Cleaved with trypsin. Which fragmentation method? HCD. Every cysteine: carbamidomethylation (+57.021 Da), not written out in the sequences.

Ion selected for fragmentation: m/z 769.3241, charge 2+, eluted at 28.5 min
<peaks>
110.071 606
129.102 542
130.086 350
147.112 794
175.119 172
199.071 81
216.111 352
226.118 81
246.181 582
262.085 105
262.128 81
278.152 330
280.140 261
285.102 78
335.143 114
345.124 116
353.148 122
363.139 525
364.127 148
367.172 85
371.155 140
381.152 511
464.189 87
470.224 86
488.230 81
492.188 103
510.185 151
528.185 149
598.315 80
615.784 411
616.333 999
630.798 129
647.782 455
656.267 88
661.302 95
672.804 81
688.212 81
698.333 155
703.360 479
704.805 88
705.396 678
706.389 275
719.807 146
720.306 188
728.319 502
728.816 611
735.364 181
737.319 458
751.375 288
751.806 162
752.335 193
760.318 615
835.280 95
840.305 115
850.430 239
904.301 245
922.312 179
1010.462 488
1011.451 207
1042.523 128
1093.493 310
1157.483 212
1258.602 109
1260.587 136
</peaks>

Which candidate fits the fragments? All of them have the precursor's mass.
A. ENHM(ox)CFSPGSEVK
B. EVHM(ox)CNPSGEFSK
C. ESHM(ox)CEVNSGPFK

Answer: A (ENHM(ox)CFSPGSEVK).

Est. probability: 99%
Fragment annotation: 110.071 is immonium H; 129.102 is y1-H2O; 130.086 is y1-NH3; 147.112 is y1; 246.181 is y2; 285.102 is HM(ox) internal; 363.139 is b3-H2O; 364.127 is b3-NH3; 371.155 is PGSE internal; 381.152 is b3; 464.189 is b4-CH4SO; 470.224 is PGSEV internal; 492.188 is CFSP internal; 510.185 is b8²⁺; 528.185 is b4; 598.315 is y6-H2O; 615.784 is y11-CH4SO²⁺; 616.333 is y6; 647.782 is y11²⁺; 672.804 is y12-CH4SO²⁺; 688.212 is b5; 703.360 is y7; 704.805 is y12²⁺; 737.319 is prec-CH4SO²⁺; 760.318 is prec-H2O²⁺; 835.280 is b6; 850.430 is y8; 904.301 is b7-H2O; 922.312 is b7; 1010.462 is y9; 1093.493 is y10-CH4SO; 1157.483 is y10
Further peaks fit a co-eluting peptide: AAHSEGHITAGLDMK/2 at m/z 769.37, with 278.152 is y2; 280.140 is b3; 367.172 is b4; 735.364 is y7; 1258.602 is y12; 1260.587 is b13